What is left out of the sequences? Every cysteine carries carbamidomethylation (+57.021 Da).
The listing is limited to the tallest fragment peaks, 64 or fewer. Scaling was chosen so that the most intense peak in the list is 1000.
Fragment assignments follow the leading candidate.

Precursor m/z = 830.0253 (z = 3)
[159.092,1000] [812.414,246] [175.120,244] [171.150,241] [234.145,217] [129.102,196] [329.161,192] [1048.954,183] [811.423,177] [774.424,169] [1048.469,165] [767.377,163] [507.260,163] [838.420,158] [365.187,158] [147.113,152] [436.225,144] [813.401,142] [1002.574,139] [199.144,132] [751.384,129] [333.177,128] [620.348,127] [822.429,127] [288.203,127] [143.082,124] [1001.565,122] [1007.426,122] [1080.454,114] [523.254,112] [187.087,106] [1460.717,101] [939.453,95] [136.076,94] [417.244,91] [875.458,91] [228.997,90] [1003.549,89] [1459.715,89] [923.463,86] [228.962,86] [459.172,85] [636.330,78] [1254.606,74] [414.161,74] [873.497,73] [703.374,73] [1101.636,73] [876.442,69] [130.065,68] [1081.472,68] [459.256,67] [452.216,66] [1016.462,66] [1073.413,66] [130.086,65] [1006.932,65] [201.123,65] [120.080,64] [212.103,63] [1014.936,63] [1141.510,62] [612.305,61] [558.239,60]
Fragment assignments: y1 at 147.11 | y2 at 234.15 | y3 at 365.19 | y4 at 436.23 | y5 at 507.26 | y6 at 620.35 | y7 at 751.38 | y8 at 822.43 | y9 at 923.46 | y18++ at 1006.93 | y19++ at 1080.45 | b2 at 143.08 | b3 at 329.16 | y1-H2O at 129.10 | y1-NH3 at 130.09 | internal PNSD at 414.16 | imm W at 159.09 | y18++ M+1 at 1007.43
Ranking: {"AAWM[+15.9949]M[+15.9949]DREPNSDETAMLAAMSK": "tentative, 45%", "AAWMM[+15.9949]DREPNSDETAM[+15.9949]LAAMSK": "doubtful, 35%", "AAWM[+15.9949]MDREPNSDETAM[+15.9949]LAAMSK": "doubtful, 15%"}
Neutral mass: 2487.054 Da

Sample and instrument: Experimental condition: organism: Metallosphaera javensis; material: whole cells; treatment: none (host monoculture). The peptides come from proteins digested with trypsin. Instrument: Orbitrap Exploris 480; fragmentation: HCD.